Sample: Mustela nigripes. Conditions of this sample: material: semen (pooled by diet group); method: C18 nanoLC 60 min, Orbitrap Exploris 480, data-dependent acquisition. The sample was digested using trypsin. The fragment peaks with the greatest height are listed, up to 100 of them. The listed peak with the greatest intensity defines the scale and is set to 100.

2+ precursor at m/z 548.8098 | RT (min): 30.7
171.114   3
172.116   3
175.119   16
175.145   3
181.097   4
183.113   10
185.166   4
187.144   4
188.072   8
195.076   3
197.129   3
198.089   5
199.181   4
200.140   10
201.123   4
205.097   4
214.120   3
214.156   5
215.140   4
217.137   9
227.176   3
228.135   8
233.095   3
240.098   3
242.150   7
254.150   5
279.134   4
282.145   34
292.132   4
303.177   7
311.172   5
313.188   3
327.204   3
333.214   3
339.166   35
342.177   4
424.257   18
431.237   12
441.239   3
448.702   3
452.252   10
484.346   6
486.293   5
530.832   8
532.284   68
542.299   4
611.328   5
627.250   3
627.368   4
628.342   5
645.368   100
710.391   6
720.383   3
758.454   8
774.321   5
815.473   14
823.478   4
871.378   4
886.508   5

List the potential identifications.
(pyro)-QVAGIITQGAR - 0.99

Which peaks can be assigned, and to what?
171.114 (VA internal), 175.119 (y1), 183.113 (a2), 187.144 (IT-CO internal), 197.129 (IT-H2O internal), 199.181 (II-CO internal), 215.140 (IT internal), 227.176 (II internal), 228.135 (VAG internal), 242.150 (AGI internal), 254.150 (a3), 282.145 (b3), 303.177 (y3), 311.172 (a4), 339.166 (b4), 424.257 (a5), 431.237 (y4), 452.252 (b5), 532.284 (y5), 628.342 (y6-NH3), 645.368 (y6), 758.454 (y7), 815.473 (y8), 886.508 (y9)

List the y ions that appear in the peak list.
y1, y3, y4, y5, y6, y7, y8 and y9.